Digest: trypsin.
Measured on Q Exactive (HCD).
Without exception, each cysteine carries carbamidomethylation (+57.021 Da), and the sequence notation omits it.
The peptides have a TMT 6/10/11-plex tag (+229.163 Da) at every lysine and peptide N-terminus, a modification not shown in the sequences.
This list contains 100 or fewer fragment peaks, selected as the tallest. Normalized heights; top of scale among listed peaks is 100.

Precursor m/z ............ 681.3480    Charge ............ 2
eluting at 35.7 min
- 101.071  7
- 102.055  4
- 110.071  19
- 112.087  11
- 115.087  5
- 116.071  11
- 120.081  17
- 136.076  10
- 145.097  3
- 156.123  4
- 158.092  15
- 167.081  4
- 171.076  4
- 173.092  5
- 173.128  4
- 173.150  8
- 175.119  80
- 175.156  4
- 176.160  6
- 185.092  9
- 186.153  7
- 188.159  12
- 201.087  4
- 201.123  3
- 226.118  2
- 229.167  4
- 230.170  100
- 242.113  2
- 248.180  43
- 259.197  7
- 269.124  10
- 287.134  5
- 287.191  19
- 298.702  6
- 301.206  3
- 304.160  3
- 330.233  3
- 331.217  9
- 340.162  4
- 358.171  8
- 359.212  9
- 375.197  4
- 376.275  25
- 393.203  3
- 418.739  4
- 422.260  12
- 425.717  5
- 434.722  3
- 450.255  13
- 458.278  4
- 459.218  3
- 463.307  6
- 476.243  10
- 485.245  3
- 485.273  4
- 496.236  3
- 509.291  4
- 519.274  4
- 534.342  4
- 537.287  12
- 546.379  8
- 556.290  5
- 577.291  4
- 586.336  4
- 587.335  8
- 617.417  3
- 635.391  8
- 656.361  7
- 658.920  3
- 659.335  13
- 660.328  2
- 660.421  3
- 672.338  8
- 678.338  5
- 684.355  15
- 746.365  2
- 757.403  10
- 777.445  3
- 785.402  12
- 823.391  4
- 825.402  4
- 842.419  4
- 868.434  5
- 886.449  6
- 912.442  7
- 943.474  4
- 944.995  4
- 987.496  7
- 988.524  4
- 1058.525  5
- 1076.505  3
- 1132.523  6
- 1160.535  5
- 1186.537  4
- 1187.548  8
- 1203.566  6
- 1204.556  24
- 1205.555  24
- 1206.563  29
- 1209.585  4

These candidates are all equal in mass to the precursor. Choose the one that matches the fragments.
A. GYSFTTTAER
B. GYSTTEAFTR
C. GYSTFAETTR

A; GYSFTTTAER. The matched b and y ions number 16 for A, 7 for B and 8 for C.

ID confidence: near certain
Annotation:
- 175.119: y1
- 304.160: y2
- 375.197: y3
- 476.243: y4
- 577.291: y5
- 678.338: y6
- 825.402: y7
- 912.442: y8
- 287.191: b1
- 450.255: b2
- 537.287: b3
- 684.355: b4
- 785.402: b5
- 886.449: b6
- 987.496: b7
- 1058.525: b8
- 158.092: y1-NH3
- 287.134: y2-NH3
- 358.171: y3-NH3
- 459.218: y4-NH3
- 660.328: y6-H2O
- 519.274: b3-H2O
- 868.434: b6-H2O
- 259.197: a1
- 422.260: a2
- 509.291: a3
- 656.361: a4
- 757.403: a5
- 672.338: parent-H2O 2+
- 102.055: imm. E
- 112.087: imm. R-NH3
- 120.081: imm. F
- 136.076: imm. Y
- 230.170: whole tag
Probably mixed in: EVQCAGLK [z=2] - y1 376.275, b2 458.278, y3 546.379, b3 586.336, y4 617.417, b4 746.365, y5 777.445